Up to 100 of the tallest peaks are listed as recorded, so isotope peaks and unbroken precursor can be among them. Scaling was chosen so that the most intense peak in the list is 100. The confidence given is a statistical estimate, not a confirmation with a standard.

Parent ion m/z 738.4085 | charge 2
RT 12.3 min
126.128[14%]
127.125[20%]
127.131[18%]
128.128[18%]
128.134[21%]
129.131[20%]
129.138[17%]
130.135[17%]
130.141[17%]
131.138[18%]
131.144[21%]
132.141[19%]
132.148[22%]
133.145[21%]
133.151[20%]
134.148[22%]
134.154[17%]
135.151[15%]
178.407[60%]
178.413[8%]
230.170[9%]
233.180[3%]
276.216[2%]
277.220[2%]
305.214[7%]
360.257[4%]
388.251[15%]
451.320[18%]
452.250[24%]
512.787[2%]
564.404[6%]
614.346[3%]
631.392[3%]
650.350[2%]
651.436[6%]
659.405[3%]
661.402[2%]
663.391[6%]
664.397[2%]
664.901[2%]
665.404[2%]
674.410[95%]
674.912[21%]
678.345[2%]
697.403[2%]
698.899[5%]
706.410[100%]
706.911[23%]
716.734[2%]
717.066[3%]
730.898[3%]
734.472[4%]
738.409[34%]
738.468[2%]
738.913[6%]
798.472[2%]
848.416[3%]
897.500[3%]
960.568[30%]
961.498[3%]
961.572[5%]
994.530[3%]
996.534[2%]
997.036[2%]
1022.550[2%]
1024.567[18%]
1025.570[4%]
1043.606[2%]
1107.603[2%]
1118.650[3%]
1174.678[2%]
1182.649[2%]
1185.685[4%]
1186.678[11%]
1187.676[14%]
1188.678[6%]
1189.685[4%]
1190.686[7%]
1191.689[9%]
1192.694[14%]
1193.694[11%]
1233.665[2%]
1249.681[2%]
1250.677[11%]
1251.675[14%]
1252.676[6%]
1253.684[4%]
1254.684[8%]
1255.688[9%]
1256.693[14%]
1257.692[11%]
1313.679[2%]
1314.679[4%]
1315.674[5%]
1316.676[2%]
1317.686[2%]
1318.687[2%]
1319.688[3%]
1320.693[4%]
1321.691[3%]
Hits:
#1 [+304.2071]-M[+15.9949]PEM[+15.9949]SIK[+304.2071] | 0.90
Mods: a TMTpro tag on the N-terminus, oxidation on M1, oxidation on M4 and a TMTpro tag on K7; Chemical formula: C51[13C]14H112N10[15N]4O19S2; Backbone bonds with an ion: 5 of 6; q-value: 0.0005; From protein: Neuroblast differentiation-associated protein AHNAK (AHNAK, Q09666); Precursor neutral mass: 1474.802 Da
Assigned peaks: 451.320 (y1), 564.404 (y2), 651.436 (y3), 798.472 (y4), 1024.567 (y6), 512.787 (y6++), 452.250 (b1), 678.345 (b3), 734.472 (y4-CH4SO), 960.568 (y6-CH4SO), 614.346 (b3-CH4SO), 848.416 (b5-CH4SO), 961.498 (b6-CH4SO), 650.350 (a3), 706.410 (p-CH4SO++), 738.409 (p++), 305.214 (intact tag), 126.128 (reporter ion), 127.125 (reporter ion), 127.131 (reporter ion), 128.128 (reporter ion), 128.134 (reporter ion), 129.131 (reporter ion), 129.138 (reporter ion), 130.135 (reporter ion), 130.141 (reporter ion), 131.138 (reporter ion), 131.144 (reporter ion), 132.141 (reporter ion), 132.148 (reporter ion), 133.145 (reporter ion), 133.151 (reporter ion), 134.148 (reporter ion), 134.154 (reporter ion), 135.151 (reporter ion), 706.911 (p-CH4SO++ isotope), 738.913 (p++ isotope), 961.572 (y6-CH4SO isotope), 1025.570 (y6 isotope)

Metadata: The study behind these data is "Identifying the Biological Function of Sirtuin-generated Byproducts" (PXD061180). Species sampled: Homo sapiens. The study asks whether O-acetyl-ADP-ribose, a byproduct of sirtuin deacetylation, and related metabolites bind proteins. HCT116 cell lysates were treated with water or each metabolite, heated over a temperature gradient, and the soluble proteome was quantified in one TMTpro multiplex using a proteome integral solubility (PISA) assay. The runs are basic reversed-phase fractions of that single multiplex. Recorded for this sample: strain: HCT116; material: cell lysate; extract: soluble fraction after 48-58 °C heat gradient; multiplexed treatments: water control, O-acetyl-ADP-ribose, ADP-ribose, nicotinamide, NAD, AMP (1 mM each). Enzyme: trypsin. Precursors were fragmented using HCD; instrument: Orbitrap Fusion Lumos.